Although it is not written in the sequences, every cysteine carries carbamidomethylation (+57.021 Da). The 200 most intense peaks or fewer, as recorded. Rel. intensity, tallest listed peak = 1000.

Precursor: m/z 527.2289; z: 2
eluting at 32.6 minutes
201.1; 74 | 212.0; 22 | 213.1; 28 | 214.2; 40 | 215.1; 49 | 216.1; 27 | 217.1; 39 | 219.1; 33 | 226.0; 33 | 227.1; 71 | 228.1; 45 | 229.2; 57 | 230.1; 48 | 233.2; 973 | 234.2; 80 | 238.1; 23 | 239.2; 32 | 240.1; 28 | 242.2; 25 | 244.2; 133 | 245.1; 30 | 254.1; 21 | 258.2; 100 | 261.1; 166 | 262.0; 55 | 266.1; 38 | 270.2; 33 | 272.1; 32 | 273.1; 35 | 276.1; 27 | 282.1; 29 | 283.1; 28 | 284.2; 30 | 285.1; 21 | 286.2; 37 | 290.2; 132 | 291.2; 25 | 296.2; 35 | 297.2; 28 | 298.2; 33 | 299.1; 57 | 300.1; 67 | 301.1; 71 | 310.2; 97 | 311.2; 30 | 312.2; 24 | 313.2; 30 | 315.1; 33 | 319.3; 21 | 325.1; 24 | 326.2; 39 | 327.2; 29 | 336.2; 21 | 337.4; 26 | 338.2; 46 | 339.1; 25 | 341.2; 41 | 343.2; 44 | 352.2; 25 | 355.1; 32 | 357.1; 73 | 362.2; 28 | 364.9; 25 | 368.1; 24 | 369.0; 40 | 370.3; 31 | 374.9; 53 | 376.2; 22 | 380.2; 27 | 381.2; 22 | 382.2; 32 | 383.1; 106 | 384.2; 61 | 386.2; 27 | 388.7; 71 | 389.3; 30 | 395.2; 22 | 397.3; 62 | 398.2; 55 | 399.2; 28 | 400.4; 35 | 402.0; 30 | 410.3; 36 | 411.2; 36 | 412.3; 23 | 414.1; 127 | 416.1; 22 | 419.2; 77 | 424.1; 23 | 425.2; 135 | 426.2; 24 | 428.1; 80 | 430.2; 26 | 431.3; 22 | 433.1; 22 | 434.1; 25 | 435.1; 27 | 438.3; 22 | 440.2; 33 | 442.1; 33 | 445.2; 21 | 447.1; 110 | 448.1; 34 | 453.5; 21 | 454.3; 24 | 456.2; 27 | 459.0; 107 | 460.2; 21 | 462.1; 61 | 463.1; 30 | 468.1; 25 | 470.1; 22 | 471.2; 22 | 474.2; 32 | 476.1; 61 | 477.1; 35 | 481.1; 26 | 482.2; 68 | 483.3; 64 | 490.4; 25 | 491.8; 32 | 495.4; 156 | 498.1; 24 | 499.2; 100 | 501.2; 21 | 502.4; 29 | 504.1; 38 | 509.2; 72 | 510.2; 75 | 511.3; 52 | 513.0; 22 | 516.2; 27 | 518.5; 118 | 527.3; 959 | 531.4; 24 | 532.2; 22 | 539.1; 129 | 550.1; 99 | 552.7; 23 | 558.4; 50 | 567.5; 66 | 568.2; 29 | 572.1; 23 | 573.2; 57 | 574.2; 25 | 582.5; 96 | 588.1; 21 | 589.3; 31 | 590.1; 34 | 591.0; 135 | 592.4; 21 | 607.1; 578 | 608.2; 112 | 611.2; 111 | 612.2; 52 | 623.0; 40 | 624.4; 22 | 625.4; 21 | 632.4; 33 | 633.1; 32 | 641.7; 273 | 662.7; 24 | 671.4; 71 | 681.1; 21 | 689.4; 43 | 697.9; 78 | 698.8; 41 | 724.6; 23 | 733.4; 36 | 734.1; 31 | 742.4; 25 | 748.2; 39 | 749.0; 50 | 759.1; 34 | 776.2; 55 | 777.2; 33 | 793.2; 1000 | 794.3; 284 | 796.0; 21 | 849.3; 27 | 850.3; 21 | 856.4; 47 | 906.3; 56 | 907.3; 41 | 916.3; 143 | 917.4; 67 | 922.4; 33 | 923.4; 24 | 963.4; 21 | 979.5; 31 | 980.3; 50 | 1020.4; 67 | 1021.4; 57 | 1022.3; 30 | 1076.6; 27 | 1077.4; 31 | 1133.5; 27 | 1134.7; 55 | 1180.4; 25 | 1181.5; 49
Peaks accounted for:
m/z 233.2: a2+
m/z 261.1: b2+
m/z 290.2: y2+
m/z 447.1: b3+
m/z 448.1: b3+ 13C
m/z 504.1: b4+
m/z 518.5: precursor-H2O++
m/z 550.1: y4+
m/z 607.1: y5+
m/z 608.2: y5+ 13C
m/z 793.2: y6+
m/z 794.3: y6+ 13C
First choice: M[Oxidation]IWGMEDR (0.99)
PTMs: oxidation on M1 | Molecular formula: C44H68N12O14S2 | Theoretical neutral mass: 1052.4419 Da | Error: +1.2 ppm | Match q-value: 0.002 | Species: Bacillus subtilis | Observed mass: 1052.443 Da | Order not fixed by the main ion series: M1-I2, M5-E6, D7-R8

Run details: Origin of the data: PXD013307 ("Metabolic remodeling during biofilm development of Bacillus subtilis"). The sample was obtained from Bacillus subtilis subsp. subtilis NCIB 3610 = ATCC 6051 = DSM 10. Conditions of this sample: strain: NCIB 3610; material: pellicle biofilm cells; time: 28 h. The peptides come from proteins digested with trypsin. MS2 fragmentation method: HCD. Fragment m/z values are accurate only to about 0.5.